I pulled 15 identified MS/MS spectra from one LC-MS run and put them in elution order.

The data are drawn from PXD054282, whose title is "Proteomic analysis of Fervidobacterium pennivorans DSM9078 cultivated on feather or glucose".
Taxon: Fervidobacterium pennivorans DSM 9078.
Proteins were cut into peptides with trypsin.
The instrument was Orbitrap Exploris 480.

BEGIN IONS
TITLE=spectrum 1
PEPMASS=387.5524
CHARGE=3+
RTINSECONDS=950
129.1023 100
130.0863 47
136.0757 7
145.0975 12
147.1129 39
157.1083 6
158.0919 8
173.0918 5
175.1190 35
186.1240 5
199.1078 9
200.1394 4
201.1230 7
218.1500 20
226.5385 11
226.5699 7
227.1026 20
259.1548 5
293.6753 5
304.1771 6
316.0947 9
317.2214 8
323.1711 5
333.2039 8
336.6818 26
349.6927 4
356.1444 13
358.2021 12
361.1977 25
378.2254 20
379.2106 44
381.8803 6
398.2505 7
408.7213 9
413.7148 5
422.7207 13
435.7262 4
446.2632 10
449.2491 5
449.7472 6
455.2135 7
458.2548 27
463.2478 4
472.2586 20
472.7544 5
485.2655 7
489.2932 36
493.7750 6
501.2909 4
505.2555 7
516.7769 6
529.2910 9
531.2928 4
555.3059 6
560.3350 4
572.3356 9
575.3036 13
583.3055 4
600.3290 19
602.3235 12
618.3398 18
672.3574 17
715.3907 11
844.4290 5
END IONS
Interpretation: RFGKPEEVAK
ID confidence: 0.99
Chemical formula: C52H85N15O15; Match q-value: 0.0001; Measured neutral mass: 1159.635 Da; Residues whose order the peaks leave open: R1-F2
Labelled peaks:
129.1023 → y1-H2O
130.0863 → y1-NH3
147.1129 → y1
186.1240 → internal GK
199.1078 → internal PE-CO
200.1394 → y2-H2O
201.1230 → y2-NH3
218.1500 → y2
227.1026 → internal PE
293.6753 → b5(2+)
304.1771 → b2
317.2214 → y3
333.2039 → a3
336.6818 → y6(2+)
356.1444 → internal PEE
358.2021 → b6(2+)
361.1977 → b3
381.8803 → precursor-NH3(3+)
413.7148 → b7-H2O(2+)
422.7207 → b7(2+)
446.2632 → y4
455.2135 → internal PEEV
463.2478 → b8-H2O(2+)
472.2586 → b8(2+)
489.2932 → b4
493.7750 → y9-H2O(2+)
575.3036 → y5
672.3574 → y6
715.3907 → b6
844.4290 → b7

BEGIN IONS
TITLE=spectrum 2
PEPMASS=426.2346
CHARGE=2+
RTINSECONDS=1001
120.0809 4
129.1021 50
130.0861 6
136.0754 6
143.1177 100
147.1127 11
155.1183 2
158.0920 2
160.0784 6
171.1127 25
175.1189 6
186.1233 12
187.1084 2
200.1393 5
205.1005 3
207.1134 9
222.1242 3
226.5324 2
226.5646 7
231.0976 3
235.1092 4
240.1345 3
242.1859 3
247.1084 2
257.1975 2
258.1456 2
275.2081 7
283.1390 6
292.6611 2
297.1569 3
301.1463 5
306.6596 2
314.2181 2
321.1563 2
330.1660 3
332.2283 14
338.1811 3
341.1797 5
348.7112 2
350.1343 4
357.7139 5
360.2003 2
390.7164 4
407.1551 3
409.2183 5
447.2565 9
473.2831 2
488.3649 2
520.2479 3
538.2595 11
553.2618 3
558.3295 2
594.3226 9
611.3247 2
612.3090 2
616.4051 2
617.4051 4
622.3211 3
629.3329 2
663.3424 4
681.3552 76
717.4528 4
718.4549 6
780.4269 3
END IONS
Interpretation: AVSFDGKK
ID confidence: 0.99
Chemical formula: C38H62N10O12; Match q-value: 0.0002; Measured neutral mass: 850.455 Da; Residues whose order the peaks leave open: none
Labelled peaks:
120.0809 → Imm-F
129.1021 → y1-H2O
130.0861 → y1-NH3
143.1177 → a2
147.1127 → y1
171.1127 → b2
186.1233 → internal GK
187.1084 → internal VS
207.1134 → internal SF-CO
235.1092 → internal SF
240.1345 → b3-H2O
257.1975 → y2-H2O
258.1456 → b3
275.2081 → y2
314.2181 → y3-H2O
332.2283 → y3
341.1797 → y6(2+)
350.1343 → internal SFD
390.7164 → y7(2+)
407.1551 → internal SFDG
447.2565 → y4
520.2479 → b5
594.3226 → y5
663.3424 → y6-H2O
681.3552 → y6
780.4269 → y7

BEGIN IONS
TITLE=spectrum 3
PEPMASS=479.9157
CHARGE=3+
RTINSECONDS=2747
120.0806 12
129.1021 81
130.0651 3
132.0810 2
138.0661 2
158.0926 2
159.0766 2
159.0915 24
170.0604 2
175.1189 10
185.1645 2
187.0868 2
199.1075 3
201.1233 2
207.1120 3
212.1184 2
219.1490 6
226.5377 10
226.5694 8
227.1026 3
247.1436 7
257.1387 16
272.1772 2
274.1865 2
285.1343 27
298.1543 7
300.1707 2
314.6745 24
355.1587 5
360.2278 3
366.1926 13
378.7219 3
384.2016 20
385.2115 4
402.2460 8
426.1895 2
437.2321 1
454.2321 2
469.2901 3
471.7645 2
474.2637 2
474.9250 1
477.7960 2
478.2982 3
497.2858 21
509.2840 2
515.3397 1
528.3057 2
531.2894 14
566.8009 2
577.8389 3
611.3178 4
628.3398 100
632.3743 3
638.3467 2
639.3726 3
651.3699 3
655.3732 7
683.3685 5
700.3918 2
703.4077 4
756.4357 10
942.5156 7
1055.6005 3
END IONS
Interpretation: ASFDNSLASLKER
ID confidence: 0.90
Chemical formula: C61H100N18O22; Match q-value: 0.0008; Measured neutral mass: 1436.725 Da; Residues whose order the peaks leave open: A1-S2, N5-L7, S9-E12
Labelled peaks:
120.0806 → Imm-F
158.0926 → y1-NH3
159.0766 → b2
175.1189 → y1
509.2840 → y9(2+)
566.8009 → y10(2+)
632.3743 → y5
703.4077 → y6
Looks chimeric with: HFVLWKPEQVR, charge 3, m/z 480.27; its peaks: y2 274.1865, b2 285.1343, b3 384.2016, y3 402.2460, b4 497.2858, y4 531.2894, y5 628.3398, b5 683.3685, y6 756.4357, y7 942.5156, y8 1055.6005

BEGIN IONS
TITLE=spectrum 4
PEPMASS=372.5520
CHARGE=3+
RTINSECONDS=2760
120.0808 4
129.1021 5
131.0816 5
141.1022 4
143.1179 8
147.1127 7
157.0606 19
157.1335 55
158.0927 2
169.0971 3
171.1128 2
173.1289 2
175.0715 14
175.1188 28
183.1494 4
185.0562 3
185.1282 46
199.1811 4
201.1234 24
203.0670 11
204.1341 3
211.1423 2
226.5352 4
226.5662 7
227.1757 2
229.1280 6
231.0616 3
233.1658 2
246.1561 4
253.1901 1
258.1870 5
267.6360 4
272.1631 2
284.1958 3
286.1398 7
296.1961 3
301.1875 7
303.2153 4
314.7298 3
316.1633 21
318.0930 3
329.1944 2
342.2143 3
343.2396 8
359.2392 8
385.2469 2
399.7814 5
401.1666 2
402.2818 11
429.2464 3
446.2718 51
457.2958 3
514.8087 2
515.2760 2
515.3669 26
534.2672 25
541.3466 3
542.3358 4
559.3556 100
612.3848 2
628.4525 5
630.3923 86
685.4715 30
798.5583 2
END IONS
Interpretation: SDDLGILVKR
ID confidence: 0.99
Chemical formula: C48H86N14O16; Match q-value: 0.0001; Measured neutral mass: 1114.634 Da; Residues whose order the peaks leave open: none
Labelled peaks:
158.0927 → y1-NH3
175.0715 → a2
175.1188 → y1
185.0562 → b2-H2O
203.0670 → b2
258.1870 → y4(2+)
284.1958 → internal LGI
286.1398 → internal DLG
303.2153 → y2
314.7298 → y5(2+)
318.0930 → b3
343.2396 → y6(2+)
399.7814 → y7(2+)
401.1666 → internal DDLG
402.2818 → y3
457.2958 → y8(2+)
514.8087 → y9(2+)
515.3669 → y4
628.4525 → y5
685.4715 → y6
798.5583 → y7
Looks chimeric with: IALSLAR, charge 2, m/z 372.24; its peaks: b2 185.1282, y2 246.1561, y3 359.2392, b4 385.2469, y4 446.2718, y5 559.3556, y6 630.3923

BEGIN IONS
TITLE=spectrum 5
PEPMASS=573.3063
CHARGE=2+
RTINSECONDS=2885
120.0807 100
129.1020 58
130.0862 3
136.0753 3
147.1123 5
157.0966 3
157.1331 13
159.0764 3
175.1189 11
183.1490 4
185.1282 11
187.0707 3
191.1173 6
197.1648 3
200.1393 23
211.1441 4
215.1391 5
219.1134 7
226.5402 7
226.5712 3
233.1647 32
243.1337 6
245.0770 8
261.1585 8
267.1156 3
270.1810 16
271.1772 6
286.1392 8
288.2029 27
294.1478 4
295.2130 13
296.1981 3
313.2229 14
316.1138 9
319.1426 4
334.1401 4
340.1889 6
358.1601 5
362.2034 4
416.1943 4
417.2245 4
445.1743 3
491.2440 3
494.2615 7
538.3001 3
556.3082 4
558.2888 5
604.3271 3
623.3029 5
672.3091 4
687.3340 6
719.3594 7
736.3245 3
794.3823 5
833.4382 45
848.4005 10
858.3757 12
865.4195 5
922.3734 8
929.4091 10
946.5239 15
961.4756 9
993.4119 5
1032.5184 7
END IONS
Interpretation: IAIEDIETNK
ID confidence: 0.90
Chemical formula: C49H84N12O19; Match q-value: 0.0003; Measured neutral mass: 1144.598 Da; Residues whose order the peaks leave open: none
Labelled peaks:
129.1020 → y1-H2O
130.0862 → y1-NH3
147.1123 → y1
157.1331 → a2
185.1282 → b2
261.1585 → y2
362.2034 → y3
416.1943 → y7-NH3(2+)
491.2440 → y4
604.3271 → y5
719.3594 → y6
848.4005 → y7
961.4756 → y8
1032.5184 → y9

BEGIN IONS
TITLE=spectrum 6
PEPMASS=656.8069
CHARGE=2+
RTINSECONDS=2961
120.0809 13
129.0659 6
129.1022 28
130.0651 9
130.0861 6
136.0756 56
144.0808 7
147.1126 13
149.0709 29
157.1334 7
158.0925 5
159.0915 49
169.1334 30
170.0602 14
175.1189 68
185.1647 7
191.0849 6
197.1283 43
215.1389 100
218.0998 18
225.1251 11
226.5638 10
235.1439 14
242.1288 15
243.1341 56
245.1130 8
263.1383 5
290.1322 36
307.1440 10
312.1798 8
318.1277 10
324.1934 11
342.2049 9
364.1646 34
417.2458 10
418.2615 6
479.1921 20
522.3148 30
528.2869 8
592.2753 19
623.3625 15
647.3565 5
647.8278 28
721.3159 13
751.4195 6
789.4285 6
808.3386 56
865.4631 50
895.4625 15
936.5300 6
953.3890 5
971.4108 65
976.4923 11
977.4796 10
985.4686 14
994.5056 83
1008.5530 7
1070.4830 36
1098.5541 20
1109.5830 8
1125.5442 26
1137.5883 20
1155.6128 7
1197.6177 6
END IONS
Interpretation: EIVYSELDGC(cam)K
ID confidence: 0.99
Chemical formula: C56H89N13O21S; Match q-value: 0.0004; Measured neutral mass: 1311.599 Da; Residues whose order the peaks leave open: E1-I2, Y4-S5
Labelled peaks:
129.1022 → y1-H2O
130.0861 → y1-NH3
136.0756 → Imm-Y
147.1126 → y1
215.1389 → a2
225.1251 → b2-H2O
243.1341 → b2
307.1440 → y2
324.1934 → b3-H2O
342.2049 → b3
364.1646 → y3
479.1921 → y4
592.2753 → y5
721.3159 → y6
971.4108 → y8
1070.4830 → y9

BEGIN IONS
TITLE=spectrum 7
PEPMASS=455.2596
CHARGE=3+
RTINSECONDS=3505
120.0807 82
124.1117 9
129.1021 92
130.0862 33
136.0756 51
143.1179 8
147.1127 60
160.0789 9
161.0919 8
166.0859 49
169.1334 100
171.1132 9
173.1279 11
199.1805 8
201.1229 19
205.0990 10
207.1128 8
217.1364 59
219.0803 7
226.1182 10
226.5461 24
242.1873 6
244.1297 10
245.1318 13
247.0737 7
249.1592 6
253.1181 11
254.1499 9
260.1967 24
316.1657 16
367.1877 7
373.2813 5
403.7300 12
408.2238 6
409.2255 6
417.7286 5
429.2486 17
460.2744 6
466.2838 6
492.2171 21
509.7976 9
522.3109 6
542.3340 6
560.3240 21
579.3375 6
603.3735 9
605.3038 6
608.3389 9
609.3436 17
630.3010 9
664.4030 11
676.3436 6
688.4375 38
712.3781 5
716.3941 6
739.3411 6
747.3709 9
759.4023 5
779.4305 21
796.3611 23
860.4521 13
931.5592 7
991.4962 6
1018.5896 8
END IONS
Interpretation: LMTSDKPFALIK
ID confidence: 0.99
Chemical formula: C63H106N14O17S; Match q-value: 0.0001; Measured neutral mass: 1362.757 Da; Residues whose order the peaks leave open: L1-M2, D5-K6, P7-A9
Labelled peaks:
120.0807 → Imm-F
129.1021 → y1-H2O
130.0862 → y1-NH3
147.1127 → y1
217.1364 → a2
242.1873 → y2-H2O
245.1318 → b2
260.1967 → y2
316.1657 → internal PFA
373.2813 → y3
429.2486 → internal PFAL
466.2838 → y8(2+)
509.7976 → y9(2+)
542.3340 → internal PFALI
560.3240 → y10(2+)
688.4375 → y6
931.5592 → y8
991.4962 → b9
1018.5896 → y9

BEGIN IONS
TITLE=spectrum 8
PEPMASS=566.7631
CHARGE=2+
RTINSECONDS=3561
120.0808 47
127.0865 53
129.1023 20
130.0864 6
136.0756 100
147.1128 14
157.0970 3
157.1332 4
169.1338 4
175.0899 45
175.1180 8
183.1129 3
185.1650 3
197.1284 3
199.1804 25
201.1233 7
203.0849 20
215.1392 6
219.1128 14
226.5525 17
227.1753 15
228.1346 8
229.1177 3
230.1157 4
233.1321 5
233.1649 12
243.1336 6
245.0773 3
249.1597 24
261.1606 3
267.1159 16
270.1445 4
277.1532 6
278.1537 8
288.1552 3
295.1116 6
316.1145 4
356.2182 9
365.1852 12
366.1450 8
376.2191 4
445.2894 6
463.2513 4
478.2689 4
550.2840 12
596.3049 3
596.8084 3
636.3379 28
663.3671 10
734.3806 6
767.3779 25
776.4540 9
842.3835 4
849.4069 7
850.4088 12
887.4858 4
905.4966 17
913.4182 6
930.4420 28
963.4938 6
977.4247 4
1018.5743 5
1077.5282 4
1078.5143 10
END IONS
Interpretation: AMYMASLSMK
ID confidence: 0.99
Chemical formula: C48H81N11O14S3; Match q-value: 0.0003; Measured neutral mass: 1131.512 Da; Residues whose order the peaks leave open: A1-M2, A5-S6
Labelled peaks:
129.1023 → y1-H2O
130.0864 → y1-NH3
136.0756 → Imm-Y
147.1128 → y1
175.0899 → a2
203.0849 → b2
270.1445 → internal SLS-H2O
278.1537 → y2
288.1552 → internal SLS
365.1852 → y3
366.1450 → b3
478.2689 → y4
636.3379 → y6
767.3779 → y7
913.4182 → y8-NH3
930.4420 → y8
Looks chimeric with: ILEILSSTQK, charge 2, m/z 566.33; its peaks: b2 227.1753, b3 356.2182, y3 376.2191, y4 463.2513, y5 550.2840, y6 663.3671, y7 776.4540, y8 905.4966, y9 1018.5743

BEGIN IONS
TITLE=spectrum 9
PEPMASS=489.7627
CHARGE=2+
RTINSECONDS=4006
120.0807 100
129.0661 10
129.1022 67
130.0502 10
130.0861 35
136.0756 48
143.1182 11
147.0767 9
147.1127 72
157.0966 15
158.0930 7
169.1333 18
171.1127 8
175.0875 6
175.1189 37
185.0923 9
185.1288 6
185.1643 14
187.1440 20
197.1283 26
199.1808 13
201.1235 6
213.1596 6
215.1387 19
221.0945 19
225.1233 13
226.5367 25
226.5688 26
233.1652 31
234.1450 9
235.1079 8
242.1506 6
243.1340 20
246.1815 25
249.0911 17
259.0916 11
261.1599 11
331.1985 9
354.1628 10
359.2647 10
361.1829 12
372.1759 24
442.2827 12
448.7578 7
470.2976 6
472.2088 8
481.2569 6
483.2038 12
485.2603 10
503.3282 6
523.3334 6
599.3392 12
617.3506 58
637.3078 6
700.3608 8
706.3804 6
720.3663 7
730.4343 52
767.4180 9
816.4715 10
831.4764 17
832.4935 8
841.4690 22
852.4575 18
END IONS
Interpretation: M(ox)TLEELVK
ID confidence: 0.99
Chemical formula: C42H75N9O15S; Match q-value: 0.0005; Measured neutral mass: 977.511 Da; Residues whose order the peaks leave open: none
Labelled peaks:
129.1022 → y1-H2O
130.0861 → y1-NH3
147.1127 → y1
185.0923 → b2-CH4SO
221.0945 → a2
246.1815 → y2
249.0911 → b2
354.1628 → internal LEE-H2O
359.2647 → y3
372.1759 → internal LEE
470.2976 → y4-H2O
485.2603 → internal LEEL
599.3392 → y5-H2O
617.3506 → y5
730.4343 → y6
831.4764 → y7

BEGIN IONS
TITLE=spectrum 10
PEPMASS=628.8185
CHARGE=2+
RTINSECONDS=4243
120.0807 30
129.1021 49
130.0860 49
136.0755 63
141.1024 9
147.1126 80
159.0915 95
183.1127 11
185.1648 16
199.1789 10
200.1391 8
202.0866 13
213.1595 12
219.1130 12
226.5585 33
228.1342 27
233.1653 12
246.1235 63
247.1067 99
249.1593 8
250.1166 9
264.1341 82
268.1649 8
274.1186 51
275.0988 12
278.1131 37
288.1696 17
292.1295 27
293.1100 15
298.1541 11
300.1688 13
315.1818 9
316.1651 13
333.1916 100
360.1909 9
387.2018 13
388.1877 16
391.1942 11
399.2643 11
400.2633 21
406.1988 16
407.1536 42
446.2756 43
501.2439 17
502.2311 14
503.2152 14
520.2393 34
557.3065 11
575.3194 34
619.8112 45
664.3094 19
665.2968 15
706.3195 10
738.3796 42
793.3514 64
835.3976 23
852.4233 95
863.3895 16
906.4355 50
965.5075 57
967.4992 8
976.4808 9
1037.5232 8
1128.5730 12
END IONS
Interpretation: QYINYELWK
ID confidence: 0.99
Chemical formula: C61H85N13O16; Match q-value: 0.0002; Measured neutral mass: 1255.622 Da; Residues whose order the peaks leave open: none
Labelled peaks:
129.1021 → y1-H2O
130.0860 → y1-NH3
136.0755 → Imm-Y
147.1126 → y1
159.0915 → Imm-W
200.1391 → internal IN-CO
228.1342 → internal IN
250.1166 → internal NY-CO
264.1341 → a2
274.1186 → b2-H2O
275.0988 → b2-NH3
278.1131 → internal NY
292.1295 → b2
300.1688 → internal LW
315.1818 → y2-H2O
316.1651 → y2-NH3
333.1916 → y2
387.2018 → b3-H2O
388.1877 → b3-NH3
391.1942 → internal YIN
406.1988 → internal YEL
407.1536 → internal NYE
446.2756 → y3
501.2439 → b4-H2O
502.2311 → b4-NH3
520.2393 → internal INYE
557.3065 → y4-H2O
575.3194 → y4
619.8112 → precursor-H2O(2+)
664.3094 → b5-H2O
665.2968 → b5-NH3
738.3796 → y5
793.3514 → b6-H2O
835.3976 → y6-NH3
852.4233 → y6
906.4355 → b7-H2O
965.5075 → y7
1128.5730 → y8

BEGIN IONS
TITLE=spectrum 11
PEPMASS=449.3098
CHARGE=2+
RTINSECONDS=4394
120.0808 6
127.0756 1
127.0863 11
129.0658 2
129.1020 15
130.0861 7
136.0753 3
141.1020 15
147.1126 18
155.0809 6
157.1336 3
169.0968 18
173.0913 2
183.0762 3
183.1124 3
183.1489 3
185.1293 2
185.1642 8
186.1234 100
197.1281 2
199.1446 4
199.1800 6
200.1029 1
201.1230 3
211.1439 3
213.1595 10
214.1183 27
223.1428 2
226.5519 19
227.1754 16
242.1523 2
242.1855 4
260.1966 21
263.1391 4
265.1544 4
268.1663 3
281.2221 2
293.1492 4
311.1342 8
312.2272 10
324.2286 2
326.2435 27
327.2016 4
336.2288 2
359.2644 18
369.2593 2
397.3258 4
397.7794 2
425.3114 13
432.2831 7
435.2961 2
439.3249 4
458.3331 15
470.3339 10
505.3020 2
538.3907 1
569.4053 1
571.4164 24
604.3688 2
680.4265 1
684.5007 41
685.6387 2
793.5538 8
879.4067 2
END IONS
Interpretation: NVLLVVLK
ID confidence: 0.99
Chemical formula: C43H80N10O10; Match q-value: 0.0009; Measured neutral mass: 896.605 Da; Residues whose order the peaks leave open: N1-V2
Labelled peaks:
129.1020 → y1-H2O
130.0861 → y1-NH3
147.1126 → y1
185.1642 → internal VL-CO
186.1234 → a2
199.1446 → internal VV
199.1800 → internal LL-CO
213.1595 → internal VL
214.1183 → b2
227.1754 → internal LL
242.1855 → y2-H2O
260.1966 → y2
312.2272 → internal LVV
326.2435 → internal VLL
327.2016 → b3
359.2644 → y3
425.3114 → internal VLLV
458.3331 → y4
571.4164 → y5
684.5007 → y6

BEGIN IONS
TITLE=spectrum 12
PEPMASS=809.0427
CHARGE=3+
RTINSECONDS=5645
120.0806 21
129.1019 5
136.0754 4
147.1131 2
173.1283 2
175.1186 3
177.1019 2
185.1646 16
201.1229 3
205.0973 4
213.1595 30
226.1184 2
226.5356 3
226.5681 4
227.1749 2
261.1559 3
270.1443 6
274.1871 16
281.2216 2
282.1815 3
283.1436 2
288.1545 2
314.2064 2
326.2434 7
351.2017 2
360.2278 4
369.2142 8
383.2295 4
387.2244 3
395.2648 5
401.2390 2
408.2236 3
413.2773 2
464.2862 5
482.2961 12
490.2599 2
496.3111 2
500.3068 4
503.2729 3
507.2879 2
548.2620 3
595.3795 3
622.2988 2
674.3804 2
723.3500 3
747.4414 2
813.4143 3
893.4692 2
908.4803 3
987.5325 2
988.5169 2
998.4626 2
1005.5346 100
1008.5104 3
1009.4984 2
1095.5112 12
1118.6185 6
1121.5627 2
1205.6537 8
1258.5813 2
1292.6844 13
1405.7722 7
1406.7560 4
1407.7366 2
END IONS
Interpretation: FGSQEMQDHMILDGLTDVFNK
ID confidence: 0.90
Chemical formula: C105H161N27O35S2; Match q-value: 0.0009; Measured neutral mass: 2424.106 Da; Residues whose order the peaks leave open: F1-G2, S3-I11, G14-D17
Labelled peaks:
120.0806 → Imm-F
129.1019 → y1-H2O
147.1131 → y1
177.1019 → a2
205.0973 → b2
261.1559 → y2
408.2236 → y3
490.2599 → y4-NH3
507.2879 → y4
893.4692 → y8
1008.5104 → y9
1121.5627 → y10

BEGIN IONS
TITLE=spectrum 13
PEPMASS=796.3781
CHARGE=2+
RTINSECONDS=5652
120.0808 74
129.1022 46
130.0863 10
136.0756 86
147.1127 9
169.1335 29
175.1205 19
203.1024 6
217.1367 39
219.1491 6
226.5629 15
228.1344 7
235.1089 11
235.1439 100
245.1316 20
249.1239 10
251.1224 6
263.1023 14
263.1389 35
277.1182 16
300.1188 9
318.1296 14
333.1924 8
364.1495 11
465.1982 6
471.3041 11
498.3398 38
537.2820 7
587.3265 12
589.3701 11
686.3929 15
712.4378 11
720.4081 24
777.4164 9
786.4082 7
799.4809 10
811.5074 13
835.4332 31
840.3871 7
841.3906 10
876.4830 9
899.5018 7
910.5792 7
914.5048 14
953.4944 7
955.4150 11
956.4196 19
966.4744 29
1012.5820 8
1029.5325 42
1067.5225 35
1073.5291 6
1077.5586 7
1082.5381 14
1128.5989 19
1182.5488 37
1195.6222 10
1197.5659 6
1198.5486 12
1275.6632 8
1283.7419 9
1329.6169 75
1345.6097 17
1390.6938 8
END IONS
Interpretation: YVFDTMDMTSIIR
ID confidence: 0.99
Chemical formula: C70H110N16O22S2; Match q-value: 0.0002; Measured neutral mass: 1590.742 Da; Residues whose order the peaks leave open: Y1-V2, T9-I12
Labelled peaks:
120.0808 → Imm-F
136.0756 → Imm-Y
175.1205 → y1
235.1089 → internal FD-CO
235.1439 → a2
245.1316 → b2-H2O
263.1023 → internal FD
263.1389 → b2
364.1495 → internal FDT
589.3701 → y5
720.4081 → y6
835.4332 → y7
966.4744 → y8
1067.5225 → y9
1182.5488 → y10
1329.6169 → y11
Looks chimeric with: TTDFVDDIVNAVQR, charge 2, m/z 796.90; its peaks: b2 203.1024, b3 318.1296, b4 465.1982, y5 587.3265, y6 686.3929, y7 799.4809, y8 914.5048, y9 1029.5325, y10 1128.5989, y11 1275.6632, y12 1390.6938

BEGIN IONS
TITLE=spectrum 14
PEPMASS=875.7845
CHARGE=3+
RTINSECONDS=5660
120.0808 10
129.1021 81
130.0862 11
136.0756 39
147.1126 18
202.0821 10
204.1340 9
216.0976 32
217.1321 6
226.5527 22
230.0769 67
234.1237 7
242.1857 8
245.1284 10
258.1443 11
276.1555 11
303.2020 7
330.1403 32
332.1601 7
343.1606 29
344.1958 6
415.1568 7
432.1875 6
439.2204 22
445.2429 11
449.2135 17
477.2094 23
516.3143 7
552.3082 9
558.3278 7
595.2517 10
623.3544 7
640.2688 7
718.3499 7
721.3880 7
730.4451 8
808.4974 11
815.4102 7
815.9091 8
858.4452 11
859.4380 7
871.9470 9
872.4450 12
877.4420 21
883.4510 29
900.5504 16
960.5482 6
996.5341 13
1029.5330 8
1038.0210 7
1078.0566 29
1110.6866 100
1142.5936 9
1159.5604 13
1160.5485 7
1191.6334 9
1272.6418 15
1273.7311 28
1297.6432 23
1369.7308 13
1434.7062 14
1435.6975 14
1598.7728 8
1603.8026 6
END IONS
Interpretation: NDIKPFVTLYHWDLPYALYEK
ID confidence: 0.99
Chemical formula: C128H181N27O33; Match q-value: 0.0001; Measured neutral mass: 2624.332 Da; Residues whose order the peaks leave open: N1-D2, F6-Y10, W12-D13, P15-A17
Labelled peaks:
120.0808 → Imm-F
129.1021 → y1-H2O
130.0862 → y1-NH3
136.0756 → Imm-Y
147.1126 → y1
202.0821 → a2
230.0769 → b2
258.1443 → y2-H2O
276.1555 → y2
332.1601 → internal PYA
343.1606 → b3
344.1958 → internal PFV
439.2204 → y3
445.2429 → internal PFVT
552.3082 → y4
558.3278 → internal PFVTL
721.3880 → internal PFVTLY
815.4102 → b13(2+)
815.9091 → b13(2+) M+1
871.9470 → b14(2+)
872.4450 → b14(2+) M+1
883.4510 → y7
996.5341 → y8
1029.5330 → y16(2+)
1078.0566 → y17(2+)
1191.6334 → b10
1297.6432 → y10
1434.7062 → y11
1435.6975 → y11 M+1
Looks chimeric with: TNNFYPLGLTLNVVGK, charge 2, m/z 875.48; its peaks: y2 204.1340, b2 216.0976, y3 303.2020, b3 330.1403, b4 477.2094, y5 516.3143, b5 640.2688, y7 730.4451, y9 900.5504, y11 1110.6866

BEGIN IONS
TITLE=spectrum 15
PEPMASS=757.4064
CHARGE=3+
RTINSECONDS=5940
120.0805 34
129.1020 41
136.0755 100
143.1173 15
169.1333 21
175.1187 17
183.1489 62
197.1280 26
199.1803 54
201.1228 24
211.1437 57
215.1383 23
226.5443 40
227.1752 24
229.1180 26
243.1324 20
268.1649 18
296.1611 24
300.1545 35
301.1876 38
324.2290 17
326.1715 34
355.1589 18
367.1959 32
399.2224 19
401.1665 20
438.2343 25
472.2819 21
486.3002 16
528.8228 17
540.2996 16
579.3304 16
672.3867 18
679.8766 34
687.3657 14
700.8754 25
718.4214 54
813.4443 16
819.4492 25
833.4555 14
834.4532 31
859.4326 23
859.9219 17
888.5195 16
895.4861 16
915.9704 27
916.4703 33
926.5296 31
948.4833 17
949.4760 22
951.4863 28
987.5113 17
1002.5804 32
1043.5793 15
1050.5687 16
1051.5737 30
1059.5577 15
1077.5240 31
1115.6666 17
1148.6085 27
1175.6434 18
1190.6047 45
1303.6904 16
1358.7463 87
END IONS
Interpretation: IDDGIEGLVPISEIFWGKPGK
ID confidence: 0.90
Chemical formula: C106H164N24O31; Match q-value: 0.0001; Measured neutral mass: 2269.197 Da; Residues whose order the peaks leave open: I1-D2, D3-G4, I5-V9, P10-I11, S12-I14, G17-K18, P19-K21
Labelled peaks:
120.0805 → Imm-F
129.1020 → y1-H2O
201.1228 → a2
229.1180 → b2
300.1545 → internal GIE
301.1876 → y3
399.2224 → internal EGLV
401.1665 → b4
486.3002 → y5
540.2996 → internal PISEI
672.3867 → y6
679.8766 → y12(2+)
687.3657 → internal PISEIF
819.4492 → y7
926.5296 → y17-H2O(2+)
1148.6085 → y10
1358.7463 → y12